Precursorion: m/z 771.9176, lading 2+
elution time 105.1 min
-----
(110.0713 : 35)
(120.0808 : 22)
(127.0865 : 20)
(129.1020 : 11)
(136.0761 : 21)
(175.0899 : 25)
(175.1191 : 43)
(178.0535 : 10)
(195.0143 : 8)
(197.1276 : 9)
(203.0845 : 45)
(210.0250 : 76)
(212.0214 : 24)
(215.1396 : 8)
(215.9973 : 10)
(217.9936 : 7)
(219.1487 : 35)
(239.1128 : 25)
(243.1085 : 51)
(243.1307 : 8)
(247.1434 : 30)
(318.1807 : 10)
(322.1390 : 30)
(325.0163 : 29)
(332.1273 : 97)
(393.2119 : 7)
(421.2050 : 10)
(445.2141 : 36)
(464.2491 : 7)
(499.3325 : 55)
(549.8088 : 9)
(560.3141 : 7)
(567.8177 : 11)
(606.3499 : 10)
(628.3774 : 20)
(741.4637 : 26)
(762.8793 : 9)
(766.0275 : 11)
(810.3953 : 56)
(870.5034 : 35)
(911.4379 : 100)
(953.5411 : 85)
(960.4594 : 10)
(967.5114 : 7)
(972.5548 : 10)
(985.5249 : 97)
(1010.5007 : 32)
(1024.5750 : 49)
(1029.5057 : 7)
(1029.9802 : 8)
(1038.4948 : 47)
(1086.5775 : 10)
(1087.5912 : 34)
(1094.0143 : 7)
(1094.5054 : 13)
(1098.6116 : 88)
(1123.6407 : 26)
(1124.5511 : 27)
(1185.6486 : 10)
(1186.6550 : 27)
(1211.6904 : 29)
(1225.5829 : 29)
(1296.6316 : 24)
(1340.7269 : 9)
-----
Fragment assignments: {"175.0899": "a(2)+", "175.1191": "y(1)+", "203.0845": "b(2)+", "332.1273": "b(3)+", "445.2141": "b(4)+", "499.3325": "y(4)+", "549.8088": "y(9)++", "606.3499": "y(10)++", "628.3774": "y(5)+", "741.4637": "y(6)+", "870.5034": "y(7)+", "967.5114": "y(8)-H2O+", "985.5249": "y(8)+", "1098.6116": "y(9)+", "1211.6904": "y(10)+", "1340.7269": "y(11)+"}
Putative peptide: AMEIIDELEPVKR (near certain)
Elemental formula: C67H115N17O22S
Monoisotopic mass: 1541.8123 Da
Error: +5.4 ppm
Bonds covered: 9 of 12
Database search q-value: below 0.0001
Taxon: Pseudomonas aeruginosa
Precursor neutral mass: 1541.821 Da
Stretches of unproven order: A1-M2, P10-K12

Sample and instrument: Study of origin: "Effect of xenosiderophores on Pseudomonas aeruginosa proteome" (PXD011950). Source species: Pseudomonas aeruginosa PAO1. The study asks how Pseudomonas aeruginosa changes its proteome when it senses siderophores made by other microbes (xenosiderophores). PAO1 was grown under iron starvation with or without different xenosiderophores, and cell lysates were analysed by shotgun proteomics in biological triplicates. Experimental condition: strain: PAO1; material: cell lysate; medium: iron-starvation medium. The protease here was trypsin. Spectra from Q Exactive.